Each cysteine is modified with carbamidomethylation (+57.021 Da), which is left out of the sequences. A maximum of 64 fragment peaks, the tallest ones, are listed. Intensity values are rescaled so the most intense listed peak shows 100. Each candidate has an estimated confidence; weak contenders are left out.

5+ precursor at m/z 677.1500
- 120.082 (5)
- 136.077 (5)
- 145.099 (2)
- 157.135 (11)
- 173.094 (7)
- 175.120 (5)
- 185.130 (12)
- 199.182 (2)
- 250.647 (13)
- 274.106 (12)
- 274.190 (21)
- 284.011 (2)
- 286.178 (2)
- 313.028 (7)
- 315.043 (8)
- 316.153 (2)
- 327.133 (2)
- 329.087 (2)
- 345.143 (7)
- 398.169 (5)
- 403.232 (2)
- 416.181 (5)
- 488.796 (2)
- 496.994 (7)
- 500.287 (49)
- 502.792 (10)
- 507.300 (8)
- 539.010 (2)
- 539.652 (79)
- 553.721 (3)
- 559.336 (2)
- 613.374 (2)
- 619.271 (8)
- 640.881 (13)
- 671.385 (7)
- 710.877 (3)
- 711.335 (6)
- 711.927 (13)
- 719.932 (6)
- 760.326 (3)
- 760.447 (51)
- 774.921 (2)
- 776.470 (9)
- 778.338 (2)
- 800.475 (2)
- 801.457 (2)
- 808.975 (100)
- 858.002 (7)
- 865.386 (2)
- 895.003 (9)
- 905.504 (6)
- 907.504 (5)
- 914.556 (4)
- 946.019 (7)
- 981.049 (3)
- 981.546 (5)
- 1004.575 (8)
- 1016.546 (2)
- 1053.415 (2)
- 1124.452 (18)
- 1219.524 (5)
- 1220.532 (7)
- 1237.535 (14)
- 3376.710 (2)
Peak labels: 175.120 [y1 +R], 274.190 [y2 +V], 403.232 [y3 +E], 500.287 [y4 +P], 250.647 [y4^2], 613.374 [y5 +I], 640.881 [y11^2], 711.927 [y13^2 +AA], 760.447 [y14^2 +P], 507.300 [y14^3], 808.975 [y15^2 +P], 539.652 [y15^3], 895.003 [y17^2 +GD], 981.049 [y19^2 +AT], 185.130 [b2 +AL], 286.178 [b3 +T], 778.338 [b7], 1124.452 [b11], 1237.535 [b12 +L], 760.326 [b7-H2O], 1219.524 [b12-H2O], 157.135 [a2], 145.099 [internal-AT-CO], 173.094 [internal-AT], 274.106 [internal-TGD], 345.143 [internal-ATGD], 120.082 [imm F], 981.546 [y19^2 iso1], 1220.532 [b12-H2O iso1]
Peptide matches:
1) ALTEDTM[+15.9949]SSGDLLAATGDPPAAPRPAFVIPEVR	confident
Mods: oxidation on M7 | Monoisotopic mass: 3380.6922 Da | Mass error: +6.3 ppm | Explained intensity: 75% | From protein: Regulator of G-protein signaling 3 (RGS3, P49796) | Species: Homo sapiens | Measured neutral mass: 3380.714 Da | Order not shown by the fragments: A1-L2, E4-M7, S8-D11, L13-A14, A15-T16, G17-D18, P23-V28

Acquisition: organism=Homo sapiens. The digest was prepared with trypsin. How were the ions fragmented? By HCD.